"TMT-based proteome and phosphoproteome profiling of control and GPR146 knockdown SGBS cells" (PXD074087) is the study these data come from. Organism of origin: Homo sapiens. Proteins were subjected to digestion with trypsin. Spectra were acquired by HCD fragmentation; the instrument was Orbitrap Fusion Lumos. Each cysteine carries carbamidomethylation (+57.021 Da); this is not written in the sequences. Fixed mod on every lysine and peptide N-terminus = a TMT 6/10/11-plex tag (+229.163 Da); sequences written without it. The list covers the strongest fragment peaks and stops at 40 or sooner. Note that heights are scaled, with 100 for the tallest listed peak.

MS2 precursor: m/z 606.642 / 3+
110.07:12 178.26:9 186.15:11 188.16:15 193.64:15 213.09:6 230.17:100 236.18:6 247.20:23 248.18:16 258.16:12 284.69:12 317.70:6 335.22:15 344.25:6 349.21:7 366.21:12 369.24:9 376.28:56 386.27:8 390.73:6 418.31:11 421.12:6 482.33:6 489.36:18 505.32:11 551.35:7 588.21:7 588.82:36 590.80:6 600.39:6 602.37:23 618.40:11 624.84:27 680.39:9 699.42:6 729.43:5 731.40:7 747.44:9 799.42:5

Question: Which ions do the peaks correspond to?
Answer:
376.28  y1 +K
489.36  y2 +L
618.40  y3 +E
747.44  y4 +E
386.27  b1 +R
193.64  b1++
600.39  y3-H2O
729.43  y4-H2O
482.33  b2-NH3
284.69  b3-H3PO4++
349.21  b4-H3PO4++
230.17  whole tag

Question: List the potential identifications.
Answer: RIS[+79.9663]EM[+15.9949]EEELK
Assignment confidence: 99%

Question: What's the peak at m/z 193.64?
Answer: mz=193.64; ion=b1++; description=the first residue (R), charge 2+

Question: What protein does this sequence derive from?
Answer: Protein phosphatase 1 regulatory subunit 12A (PPP1R12A, O14974), residues 993 to 1002.

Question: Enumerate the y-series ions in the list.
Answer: y1, y2, y3 and y4.

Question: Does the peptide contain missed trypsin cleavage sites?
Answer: The missed-cleavage count is 1, with no cut after R1.